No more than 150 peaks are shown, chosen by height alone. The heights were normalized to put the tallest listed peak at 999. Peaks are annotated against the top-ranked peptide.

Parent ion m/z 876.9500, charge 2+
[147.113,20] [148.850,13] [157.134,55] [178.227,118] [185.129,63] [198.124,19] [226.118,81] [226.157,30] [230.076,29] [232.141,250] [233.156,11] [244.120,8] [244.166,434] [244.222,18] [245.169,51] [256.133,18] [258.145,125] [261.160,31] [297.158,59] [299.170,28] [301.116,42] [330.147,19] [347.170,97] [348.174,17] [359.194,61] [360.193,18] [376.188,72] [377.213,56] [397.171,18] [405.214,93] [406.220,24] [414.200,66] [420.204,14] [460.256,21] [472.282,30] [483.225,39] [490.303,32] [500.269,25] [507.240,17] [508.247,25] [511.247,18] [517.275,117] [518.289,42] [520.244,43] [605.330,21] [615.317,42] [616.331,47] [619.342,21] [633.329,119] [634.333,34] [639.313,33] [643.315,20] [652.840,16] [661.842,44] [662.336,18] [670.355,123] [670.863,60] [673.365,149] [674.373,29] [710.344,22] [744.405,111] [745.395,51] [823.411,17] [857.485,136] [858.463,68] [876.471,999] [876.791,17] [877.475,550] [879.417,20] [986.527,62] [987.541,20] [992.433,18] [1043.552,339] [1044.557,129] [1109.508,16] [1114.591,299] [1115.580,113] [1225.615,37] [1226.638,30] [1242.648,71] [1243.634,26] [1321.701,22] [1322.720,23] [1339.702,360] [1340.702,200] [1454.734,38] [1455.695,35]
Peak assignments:
1339.70	y14
1043.55	y11
1114.59	y12
232.14	y2
1340.70	y14 iso1
673.37	y7
857.49	y9
1044.56	y11 iso1
670.36	y14++
517.28	y5
744.41	y8
347.17	y3
226.12	internal-PQ
1242.65	y13
414.20	b4
185.13	b2
986.53	y10
297.16	internal-PQA
157.13	a2
661.84	y14-NH3++
301.12	internal-AND
1454.73	y15
1225.62	y13-NH3
639.31	b6
230.08	internal-ND
674.37	y7 iso1
299.17	b3
1321.70	y14-H2O
710.34	b7
460.26	y4
330.15	y3-NH3
198.12	internal-PQ-CO
511.25	b5
397.17	b4-NH3
348.17	y3 iso1
Matches:
1) LANDPQAGELAGVGLN[+0.9840]GR, 0.99
Mods: deamidation on N16 | Elemental formula: C73H121N23O27 | Share of listed intensity explained: 45% | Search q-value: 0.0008 | Source protein: Uncharacterized protein (I4F81_003668, A0ACC3BTQ0) | Residues whose order the peaks leave open: L1-A2, G12-V13, G17-R18

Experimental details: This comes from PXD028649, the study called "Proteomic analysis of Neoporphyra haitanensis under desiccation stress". The specimen is from Pyropia haitanensis. Freeze-dried thalli lysed in SDT buffer, acetone-precipitated, trypsin-digested, desalted; peptides fractionated and analysed by nano-LC (Easy-nLC 1200, PepMap C18) MS/MS on an Orbitrap Fusion Lumos; label-free quantification. Sample conditions: material: thalli; treatment: hydrated (control). The proteins were cleaved with trypsin. Acquisition: HCD on Orbitrap Fusion Lumos.